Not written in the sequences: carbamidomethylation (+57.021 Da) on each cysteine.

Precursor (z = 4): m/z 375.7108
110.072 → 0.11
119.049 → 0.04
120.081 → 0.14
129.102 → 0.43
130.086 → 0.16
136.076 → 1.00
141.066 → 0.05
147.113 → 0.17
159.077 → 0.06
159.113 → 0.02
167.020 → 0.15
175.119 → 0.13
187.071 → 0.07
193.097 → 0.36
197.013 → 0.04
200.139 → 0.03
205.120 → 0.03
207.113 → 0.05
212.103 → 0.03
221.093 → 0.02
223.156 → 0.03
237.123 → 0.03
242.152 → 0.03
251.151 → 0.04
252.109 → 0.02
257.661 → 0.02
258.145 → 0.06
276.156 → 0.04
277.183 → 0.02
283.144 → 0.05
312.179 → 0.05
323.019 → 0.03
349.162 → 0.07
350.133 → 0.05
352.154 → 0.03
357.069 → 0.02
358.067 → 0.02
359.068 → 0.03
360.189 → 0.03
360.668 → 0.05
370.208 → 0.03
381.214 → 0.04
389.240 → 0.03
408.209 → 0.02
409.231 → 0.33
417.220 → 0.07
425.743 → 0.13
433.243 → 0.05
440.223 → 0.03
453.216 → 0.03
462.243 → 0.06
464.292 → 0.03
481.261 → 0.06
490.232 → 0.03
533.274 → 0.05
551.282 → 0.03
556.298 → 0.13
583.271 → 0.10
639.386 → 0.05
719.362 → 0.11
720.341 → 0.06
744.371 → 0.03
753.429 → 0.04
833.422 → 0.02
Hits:
* AKTYSVPNHIIEK 99%
PTMs: none
Theoretical neutral mass: 1498.8144 Da
Precursor mass error: -0.2 ppm
Share of listed intensity explained: 48%
Source protein: Probable transcriptional regulatory protein SAV0669 (SAV0669, P67181)
Residues: 54-66
Measured neutral mass: 1498.814 Da
Residues the ladder does not order: A1-K2, T3-S5, H9-I10
Annotated peaks: 136.08: imm Y | 129.10: y1-18 | 147.11: y1 | 130.09: y1-17 | 425.74: y7^2+ | 556.30: b10^2+ | 110.07: imm H | 349.16: int PNH | 258.15: y2-18 | 462.24: int PNHI | 533.27: b5-18 | 639.39: y5 | 753.43: y6 | 276.16: y2 | 389.24: y3 | 200.14: b2 | 551.28: b5

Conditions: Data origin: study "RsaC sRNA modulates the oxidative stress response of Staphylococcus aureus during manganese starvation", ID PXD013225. The biological source of the sample is Staphylococcus aureus. Sample details: material: cytoplasmic proteins; method: label-free nanoLC-MS/MS. Proteolysis was carried out with trypsin.